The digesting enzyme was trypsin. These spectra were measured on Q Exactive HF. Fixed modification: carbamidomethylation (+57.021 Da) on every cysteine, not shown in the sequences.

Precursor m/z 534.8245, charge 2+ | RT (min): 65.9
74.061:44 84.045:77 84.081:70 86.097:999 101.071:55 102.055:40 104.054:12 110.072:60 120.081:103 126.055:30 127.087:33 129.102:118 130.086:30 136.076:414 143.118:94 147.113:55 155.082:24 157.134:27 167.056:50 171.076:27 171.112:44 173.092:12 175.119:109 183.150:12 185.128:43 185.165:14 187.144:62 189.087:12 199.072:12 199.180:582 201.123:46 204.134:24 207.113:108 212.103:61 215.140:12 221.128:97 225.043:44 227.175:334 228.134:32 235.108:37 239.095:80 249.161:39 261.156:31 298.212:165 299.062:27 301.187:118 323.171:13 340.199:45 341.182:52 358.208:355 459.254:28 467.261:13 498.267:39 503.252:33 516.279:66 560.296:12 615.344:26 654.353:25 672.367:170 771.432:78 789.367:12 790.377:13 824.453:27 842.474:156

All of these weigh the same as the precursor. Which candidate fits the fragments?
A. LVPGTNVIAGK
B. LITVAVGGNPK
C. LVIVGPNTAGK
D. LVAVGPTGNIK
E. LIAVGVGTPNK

E
Ion types: b and y; matched: 3 for A, 4 for B, 2 for C, 1 for D and 11 for E.

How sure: 0.99
Assignments: 147.11: y1 +K, 261.16: y2 +N, 358.21: y3 +P, 459.25: y4 +T, 516.28: y5 +G, 615.34: y6 +V, 672.37: y7 +G, 771.43: y8 +V, 842.47: y9 +A, 227.18: b2 +LI, 298.21: b3 +A, 129.10: y1-H2O, 130.09: y1-NH3, 340.20: y3-H2O, 341.18: y3-NH3, 498.27: y5-H2O, 654.35: y7-H2O, 824.45: y9-H2O, 199.18: a2, 143.12: int(AV-CO), 157.13: int(IA-CO), 171.11: int(AV), 185.13: int(IA), 212.10: int(PN), 228.13: int(AVG), 74.06: Imm-T, 84.08: Imm-K-NH3, 86.10: Imm-L/I